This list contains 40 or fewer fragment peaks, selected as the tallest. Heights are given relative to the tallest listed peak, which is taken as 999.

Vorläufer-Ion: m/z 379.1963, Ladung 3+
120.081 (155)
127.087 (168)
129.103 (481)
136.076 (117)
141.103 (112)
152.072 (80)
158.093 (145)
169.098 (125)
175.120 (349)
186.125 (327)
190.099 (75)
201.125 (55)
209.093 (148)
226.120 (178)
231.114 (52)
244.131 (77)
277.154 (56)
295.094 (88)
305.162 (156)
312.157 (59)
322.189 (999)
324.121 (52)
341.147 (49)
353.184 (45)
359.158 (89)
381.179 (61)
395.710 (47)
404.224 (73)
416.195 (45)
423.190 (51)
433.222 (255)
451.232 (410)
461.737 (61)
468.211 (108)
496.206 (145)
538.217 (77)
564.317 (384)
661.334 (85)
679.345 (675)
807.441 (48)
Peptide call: NVDKDLEFR
Match confidence: 0.99
Close rivals: n/a
Monoisotopic mass: 1134.5669 Da | Error: +0.1 ppm | Share of listed intensity explained: 67% | Bonds covered: 7 of 8 | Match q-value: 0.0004 | Precursor neutral mass: 1134.567 Da | Residues the ladder does not order: N1-V2
Peaks accounted for:
imm. F 120.081
y1-NH3 158.093
y1 175.120
a2 186.125
y3²⁺ 226.120
internal-DK 244.131
y2-NH3 305.162
y2 322.189
internal-DKD 359.158
y6-NH3²⁺ 395.710
y6²⁺ 404.224
y3-H2O 433.222
y3 451.232
y7²⁺ 461.737
y4 564.317
y5-H2O 661.334
y5 679.345
y6 807.441

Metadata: The specimen is from Candidatus Kuenenia stuttgartensis. Recorded for this sample: run type: fraction series; strain: CSTR1; material: cell extract; extract: size exclusion fraction F18 (0.5 mL); fraction: F18. The proteins underwent trypsin digestion. Instrument used: Orbitrap Fusion. Fragmentation used: HCD.